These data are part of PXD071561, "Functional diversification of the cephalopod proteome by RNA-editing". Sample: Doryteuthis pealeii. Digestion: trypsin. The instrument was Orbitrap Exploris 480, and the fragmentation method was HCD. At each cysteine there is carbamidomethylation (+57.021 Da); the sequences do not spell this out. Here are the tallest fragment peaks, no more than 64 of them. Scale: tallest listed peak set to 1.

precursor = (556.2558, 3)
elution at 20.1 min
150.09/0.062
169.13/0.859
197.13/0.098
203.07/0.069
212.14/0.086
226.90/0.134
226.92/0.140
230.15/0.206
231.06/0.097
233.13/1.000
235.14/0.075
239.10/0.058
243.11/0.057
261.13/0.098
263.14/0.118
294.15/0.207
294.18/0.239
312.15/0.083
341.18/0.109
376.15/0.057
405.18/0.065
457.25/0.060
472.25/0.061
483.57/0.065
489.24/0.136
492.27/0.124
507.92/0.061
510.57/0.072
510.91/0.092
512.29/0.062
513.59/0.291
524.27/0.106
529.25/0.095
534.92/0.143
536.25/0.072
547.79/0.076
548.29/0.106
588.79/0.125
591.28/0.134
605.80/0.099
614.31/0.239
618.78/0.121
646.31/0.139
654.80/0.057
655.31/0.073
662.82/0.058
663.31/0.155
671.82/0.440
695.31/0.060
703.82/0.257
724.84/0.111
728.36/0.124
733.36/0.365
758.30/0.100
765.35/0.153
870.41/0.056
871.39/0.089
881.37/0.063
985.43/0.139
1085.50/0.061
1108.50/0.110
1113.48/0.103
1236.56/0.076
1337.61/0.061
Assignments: 294.15 -> y(2) +M[Oxidation]K; 536.25 -> y(4) +NQ; 524.27 -> y(8)++; 588.79 -> y(9)++ +E; 646.31 -> y(10)++ +D; 703.82 -> y(11)++ +D; 261.13 -> b(2) +M[Oxidation]L; 376.15 -> b(3) +D; 230.15 -> y(2)-CH4SO; 405.18 -> y(3)-NH3; 472.25 -> y(4)-CH4SO; 492.27 -> y(8)-CH4SO++; 614.31 -> y(10)-CH4SO++; 671.82 -> y(11)-CH4SO++; 695.31 -> y(11)-NH3++; 197.13 -> b(2)-CH4SO; 312.15 -> b(3)-CH4SO; 233.13 -> a(2); 534.92 -> precursor-CH4SO+++; 512.29 -> internal NQRL
Putative peptide: M[Oxidation]LDDENQRLNQM[Oxidation]K [almost certain]
Modified residues: oxidation on M1 and oxidation on M12 | Formula: C65H111N21O26S2 | Calculated mass: 1665.7451 Da | Mass error: +0.3 ppm | Backbone bonds with an ion: 6 of 12 | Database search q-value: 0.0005 | From protein: Clathrin assembly protein AP180 (AP180, Q9U6M6) | Residues whose order the peaks leave open: M1-L2, N6-L9, N10-Q11, M12-K13